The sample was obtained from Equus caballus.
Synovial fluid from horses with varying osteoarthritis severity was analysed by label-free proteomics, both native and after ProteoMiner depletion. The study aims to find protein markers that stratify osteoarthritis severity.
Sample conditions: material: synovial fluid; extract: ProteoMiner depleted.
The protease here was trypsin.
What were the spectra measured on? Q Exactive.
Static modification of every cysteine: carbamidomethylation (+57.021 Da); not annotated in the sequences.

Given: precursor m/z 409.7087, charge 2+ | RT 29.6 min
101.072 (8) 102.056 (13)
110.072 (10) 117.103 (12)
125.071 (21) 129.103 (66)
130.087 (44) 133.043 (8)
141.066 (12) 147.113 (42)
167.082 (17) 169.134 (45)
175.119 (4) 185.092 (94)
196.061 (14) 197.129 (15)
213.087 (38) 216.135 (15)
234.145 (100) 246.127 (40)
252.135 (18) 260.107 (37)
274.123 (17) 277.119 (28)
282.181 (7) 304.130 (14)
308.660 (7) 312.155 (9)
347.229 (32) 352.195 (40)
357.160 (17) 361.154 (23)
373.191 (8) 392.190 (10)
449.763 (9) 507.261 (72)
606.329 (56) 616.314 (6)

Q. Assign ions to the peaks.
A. 147.113: y1, 234.145: y2, 347.229: y3, 507.261: y4, 606.329: y5, 352.195: y6(2+), 213.087: b2, 312.155: b3, 129.103: y1-H2O, 130.087: y1-NH3, 216.135: y2-H2O, 185.092: a2, 169.134: internal PV-CO, 197.129: internal PV, 246.127: internal CL-CO, 260.107: internal VC, 274.123: internal CL, 357.160: internal PVC, 361.154: internal CLS, 373.191: internal VCL, 133.043: immonium C(cam)

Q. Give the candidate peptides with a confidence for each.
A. DPVCLSK [99%]

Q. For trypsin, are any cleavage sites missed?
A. No, none.

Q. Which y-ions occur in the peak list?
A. y1, y2, y3, y4, y5 and y6.